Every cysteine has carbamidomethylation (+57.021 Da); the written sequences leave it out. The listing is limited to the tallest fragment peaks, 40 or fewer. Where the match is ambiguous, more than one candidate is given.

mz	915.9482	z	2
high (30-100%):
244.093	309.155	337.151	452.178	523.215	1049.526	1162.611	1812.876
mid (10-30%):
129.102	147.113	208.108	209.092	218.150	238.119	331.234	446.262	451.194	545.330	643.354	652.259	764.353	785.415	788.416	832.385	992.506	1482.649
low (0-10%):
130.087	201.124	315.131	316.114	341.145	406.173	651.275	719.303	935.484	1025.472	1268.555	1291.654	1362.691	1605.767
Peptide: QPGADAEIGGFGGEVDLAK
Match probability: 0.99
Modified residues: none
Theoretical neutral mass: 1829.8796 Da
Precursor error: +1.3 ppm
Intensity explained: 79%
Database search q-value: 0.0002
Taxon: Verticillium dahliae
Neutral mass: 1829.882 Da
Stretches of unproven order: Q1-P2, G3-D5, G12-E14
Annotation:
147.113	y1
218.150	y2
331.234	y3
446.262	y4
545.330	y5
788.416	y8
935.484	y9
992.506	y10
1049.526	y11
1162.611	y12
1291.654	y13
1362.691	y14
1605.767	y17
129.102	y1-H2O
130.087	y1-NH3
201.124	y2-NH3
208.108	b2-H2O
209.092	b2-NH3
337.151	b4-NH3
451.194	b5-H2O
452.178	b5-NH3
523.215	b6-NH3
651.275	b7-H2O
652.259	b7-NH3
764.353	b8-H2O
1025.472	b11-H2O
1268.555	b14-H2O
1482.649	b16-H2O
244.093	internal GAD
315.131	internal GADA
316.114	internal DAE
341.145	internal PGAD

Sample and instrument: The sample originates from Verticillium dahliae JR2. The study examines how the transcription factor Vta3 of the tomato wilt fungus Verticillium dahliae controls virulence genes and the regulator Mtf1. For proteomics, GFP-Trap pull-downs from the wild type, a free-GFP strain and a Vta3-GFP strain tested whether Mtf1 co-purifies with Vta3. Recorded for this sample: strain: JR2; material: mycelium; medium: potato dextrose medium; time: 5 days growth; extract: GFP-Trap pull-down eluate. The enzyme used for digestion was trypsin. Spectrometer: Q Exactive HF. Fragments with a clear isotope pattern were recalculated as singly charged ions.